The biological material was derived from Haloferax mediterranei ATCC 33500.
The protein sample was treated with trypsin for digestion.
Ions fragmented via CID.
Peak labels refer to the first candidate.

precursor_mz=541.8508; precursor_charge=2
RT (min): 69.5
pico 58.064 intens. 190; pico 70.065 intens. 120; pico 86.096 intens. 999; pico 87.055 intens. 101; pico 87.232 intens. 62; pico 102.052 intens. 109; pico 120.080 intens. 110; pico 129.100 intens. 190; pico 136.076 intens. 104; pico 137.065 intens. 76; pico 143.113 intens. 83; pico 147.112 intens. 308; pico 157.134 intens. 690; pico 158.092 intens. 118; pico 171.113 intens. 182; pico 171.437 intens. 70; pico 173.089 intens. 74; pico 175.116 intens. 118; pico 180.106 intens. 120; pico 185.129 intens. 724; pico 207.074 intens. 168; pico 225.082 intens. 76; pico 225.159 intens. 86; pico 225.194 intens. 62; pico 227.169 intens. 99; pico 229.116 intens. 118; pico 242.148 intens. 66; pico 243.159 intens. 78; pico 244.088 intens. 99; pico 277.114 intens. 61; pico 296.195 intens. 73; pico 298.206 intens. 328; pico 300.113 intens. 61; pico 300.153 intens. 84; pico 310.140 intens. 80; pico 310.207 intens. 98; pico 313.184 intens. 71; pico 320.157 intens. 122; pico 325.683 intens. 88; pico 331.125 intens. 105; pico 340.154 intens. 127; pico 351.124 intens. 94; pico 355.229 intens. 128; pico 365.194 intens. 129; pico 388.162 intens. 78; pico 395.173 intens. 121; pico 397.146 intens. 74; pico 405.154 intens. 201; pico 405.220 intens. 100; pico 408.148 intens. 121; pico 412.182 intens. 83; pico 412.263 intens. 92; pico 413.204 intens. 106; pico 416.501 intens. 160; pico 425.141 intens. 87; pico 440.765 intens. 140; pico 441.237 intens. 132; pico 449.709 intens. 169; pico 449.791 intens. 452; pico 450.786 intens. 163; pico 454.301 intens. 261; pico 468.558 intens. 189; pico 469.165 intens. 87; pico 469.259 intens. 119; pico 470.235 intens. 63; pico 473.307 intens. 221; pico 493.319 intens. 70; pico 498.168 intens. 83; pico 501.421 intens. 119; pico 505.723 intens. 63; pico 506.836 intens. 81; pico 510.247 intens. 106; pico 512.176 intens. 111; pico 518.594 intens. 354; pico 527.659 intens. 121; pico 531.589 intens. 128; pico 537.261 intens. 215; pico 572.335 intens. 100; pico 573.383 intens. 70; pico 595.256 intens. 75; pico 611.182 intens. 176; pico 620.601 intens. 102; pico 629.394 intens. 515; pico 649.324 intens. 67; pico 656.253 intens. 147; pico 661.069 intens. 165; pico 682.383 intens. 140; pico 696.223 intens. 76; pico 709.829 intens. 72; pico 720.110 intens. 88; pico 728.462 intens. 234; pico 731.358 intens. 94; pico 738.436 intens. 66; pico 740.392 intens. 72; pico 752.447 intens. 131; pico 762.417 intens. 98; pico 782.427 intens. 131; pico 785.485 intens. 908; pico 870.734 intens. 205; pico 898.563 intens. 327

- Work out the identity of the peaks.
  imm L/I = 86.096, y9 = 785.485, b2 = 185.129, a2 = 157.134, y7 = 629.394, y10(2+) = 449.791, y10 = 898.563, y1 = 147.112, b5 = 454.301, y8 = 728.462, y5 = 473.307, b4 = 355.229, int GVGV = 313.184, int VAA = 242.148

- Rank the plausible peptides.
  ALIGVGVAAAIK
Estimated probability: 0.99

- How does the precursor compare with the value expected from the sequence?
  Calculation gives m/z 541.8502, hence an error of +1.0 ppm.

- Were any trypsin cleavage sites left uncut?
  None present.